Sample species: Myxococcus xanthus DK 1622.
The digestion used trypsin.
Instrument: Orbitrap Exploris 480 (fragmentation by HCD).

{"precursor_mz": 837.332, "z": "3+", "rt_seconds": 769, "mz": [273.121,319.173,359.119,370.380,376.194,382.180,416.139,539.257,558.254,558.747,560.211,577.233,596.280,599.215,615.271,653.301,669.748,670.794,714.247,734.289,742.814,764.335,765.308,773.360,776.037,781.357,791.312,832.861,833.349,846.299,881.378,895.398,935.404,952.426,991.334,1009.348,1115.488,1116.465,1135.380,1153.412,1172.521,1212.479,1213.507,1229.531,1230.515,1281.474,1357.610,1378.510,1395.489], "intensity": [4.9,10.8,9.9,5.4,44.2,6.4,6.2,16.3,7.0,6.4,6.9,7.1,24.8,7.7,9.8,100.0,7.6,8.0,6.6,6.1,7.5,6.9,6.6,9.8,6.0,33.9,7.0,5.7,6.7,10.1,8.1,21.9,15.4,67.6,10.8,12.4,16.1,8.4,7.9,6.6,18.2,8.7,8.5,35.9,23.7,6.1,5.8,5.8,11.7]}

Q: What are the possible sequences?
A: GGDEGGGSDGGYGSQGGYGNQGGYGGSR
Est. probability: 0.99
Close rivals: none

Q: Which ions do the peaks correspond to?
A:
273.121 internal GSQ
319.173 y3
359.119 b4
376.194 y4
382.180 y8-H2O++
416.139 b5
539.257 y5
558.254 y11++
596.280 y6
599.215 b8-H2O
615.271 y13++
653.301 y7
670.794 y14-NH3++
742.814 y16-NH3++
764.335 y8-NH3
781.357 y8
832.861 y17++
846.299 b11
881.378 y19-NH3++
895.398 y9
935.404 y10-NH3
952.426 y10
991.334 b12-H2O
1009.348 b12
1115.488 y11
1135.380 b14-H2O
1153.412 b14
1172.521 y12
1212.479 y13-NH3
1229.531 y13
1281.474 b15
1357.610 y14
1395.489 b17

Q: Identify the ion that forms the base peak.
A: The ion y7 gives the peak at m/z 653.301; it corresponds to the last 7 residues (GGYGGSR), charge 1+.